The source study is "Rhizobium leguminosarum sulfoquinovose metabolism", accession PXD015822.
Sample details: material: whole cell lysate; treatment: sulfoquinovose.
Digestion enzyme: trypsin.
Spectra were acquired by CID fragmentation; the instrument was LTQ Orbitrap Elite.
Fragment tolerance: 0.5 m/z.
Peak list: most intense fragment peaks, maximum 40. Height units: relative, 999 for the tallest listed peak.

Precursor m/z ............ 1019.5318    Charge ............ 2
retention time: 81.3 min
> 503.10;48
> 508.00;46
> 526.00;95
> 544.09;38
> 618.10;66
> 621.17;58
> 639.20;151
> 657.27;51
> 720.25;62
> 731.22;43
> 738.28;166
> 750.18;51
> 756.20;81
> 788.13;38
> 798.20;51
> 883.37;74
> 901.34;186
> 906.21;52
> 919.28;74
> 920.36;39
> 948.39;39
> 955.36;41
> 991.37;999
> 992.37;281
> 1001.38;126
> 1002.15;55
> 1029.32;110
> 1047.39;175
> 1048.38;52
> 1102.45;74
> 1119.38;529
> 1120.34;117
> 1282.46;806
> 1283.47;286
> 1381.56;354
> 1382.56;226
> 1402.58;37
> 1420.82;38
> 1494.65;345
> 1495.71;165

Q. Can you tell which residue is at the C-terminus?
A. R, arginine.

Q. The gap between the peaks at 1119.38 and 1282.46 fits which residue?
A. The residue mass of tyrosine (Y) is 163.06, which matches the gap of 163.08.

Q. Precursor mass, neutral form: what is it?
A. Using (m/z − 1.00728) × 2, the mass is 2037.049 Da.

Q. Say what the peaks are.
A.
503.10 → y4
526.00 → b7-H2O
544.09 → b7
618.10 → y5
639.20 → b8-H2O
657.27 → b8
731.22 → y6
738.28 → b9-H2O
756.20 → b9
901.34 → b10-H2O
919.28 → b10
920.36 → b10 isotope
948.39 → y17++
991.37 → y8
992.37 → y8 isotope
1029.32 → b11-H2O
1047.39 → b11
1048.38 → b11 isotope
1102.45 → y9-NH3
1119.38 → y9
1120.34 → y9 isotope
1282.46 → y10
1283.47 → y10 isotope
1381.56 → y11
1382.56 → y11 isotope
1402.58 → b14-H2O
1494.65 → y12
1495.71 → y12 isotope

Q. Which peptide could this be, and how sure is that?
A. AAGTGSVIVYQPYLDLSQR, probability 99%

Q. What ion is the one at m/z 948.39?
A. The peak at m/z 948.39 comes from y17++, that is, the last 17 residues (GTGSVIVYQPYLDLSQR), charge 2+.

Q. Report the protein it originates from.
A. Glycosyltransferase family 1 protein (A4U53_10335, A0A179BAC0, Rhizobium leguminosarum), residues 24 to 42 (not unique: other genes encoding it, 2).

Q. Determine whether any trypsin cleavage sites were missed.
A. No.